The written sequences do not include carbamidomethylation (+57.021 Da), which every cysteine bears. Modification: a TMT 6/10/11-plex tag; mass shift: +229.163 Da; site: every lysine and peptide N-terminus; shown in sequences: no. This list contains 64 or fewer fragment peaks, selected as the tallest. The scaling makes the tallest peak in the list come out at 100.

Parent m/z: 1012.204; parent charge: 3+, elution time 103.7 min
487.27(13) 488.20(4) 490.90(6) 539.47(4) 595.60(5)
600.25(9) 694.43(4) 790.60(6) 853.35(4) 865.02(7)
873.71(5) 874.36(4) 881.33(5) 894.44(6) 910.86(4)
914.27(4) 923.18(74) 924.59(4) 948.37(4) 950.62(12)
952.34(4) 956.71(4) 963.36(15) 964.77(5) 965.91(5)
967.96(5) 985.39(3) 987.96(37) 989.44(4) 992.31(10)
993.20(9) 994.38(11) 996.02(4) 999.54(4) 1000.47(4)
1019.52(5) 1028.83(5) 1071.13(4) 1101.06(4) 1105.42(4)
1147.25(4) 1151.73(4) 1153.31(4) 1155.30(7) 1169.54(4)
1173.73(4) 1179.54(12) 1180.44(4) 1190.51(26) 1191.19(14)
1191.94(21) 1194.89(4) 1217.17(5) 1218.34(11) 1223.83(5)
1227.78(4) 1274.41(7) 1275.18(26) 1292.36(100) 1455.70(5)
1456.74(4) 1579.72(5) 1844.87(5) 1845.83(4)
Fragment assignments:
mz,ion
487.27,y4
600.25,y5 +L
1579.72,y14
790.60,y14^2+
1844.87,y17 +PPA
923.18,y17^2+
694.43,b4
490.90,b7^2+ +SQA
1190.51,b9 +PL
1455.70,b12 +PPA
950.62,b16^2+
994.38,b17^2+ +S
1218.34,b21^2+
963.36,b7-NH3
1028.83,b18-H3PO4^2+
488.20,y4 iso1
1456.74,b12 iso1
1845.83,y17 iso1
Suggested sequence: HVEVSQAPLPPAPAYLSS(ph)PLALPSQR - 85%; HVEVSQAPLPPAPAYLS(ph)SPLALPSQR - 10%
PTMs: phosphorylation on S18
Chemical formula: C132[13C]4H218N34[15N]O41P
Monoisotopic mass: 3033.5892 Da
Share of listed intensity explained: 35%
Protein: NF-kappa-B essential modulator (IKBKG, Q9Y6K9)
Organism: Homo sapiens
Precursor neutral mass: 3033.590 Da
Order not fixed by the main ion series: H1-V4, S5-A7, P8-L9, P10-A12, P13-L16, S18-A21, P23-R26

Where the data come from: Species: Homo sapiens. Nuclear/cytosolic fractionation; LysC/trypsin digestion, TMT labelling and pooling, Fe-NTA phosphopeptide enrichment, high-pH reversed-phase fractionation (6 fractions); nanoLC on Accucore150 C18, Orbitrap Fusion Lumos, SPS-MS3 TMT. Experimental condition: strain: HEK293T; material: cells; extract: phosphopeptide enrichment (Fe-NTA); fraction: 1. The peptides result from digestion with trypsin. The mass spectrometer used was Orbitrap Fusion Lumos, with CID as the fragmentation method. Expect fragment mass errors of up to 0.5 m/z.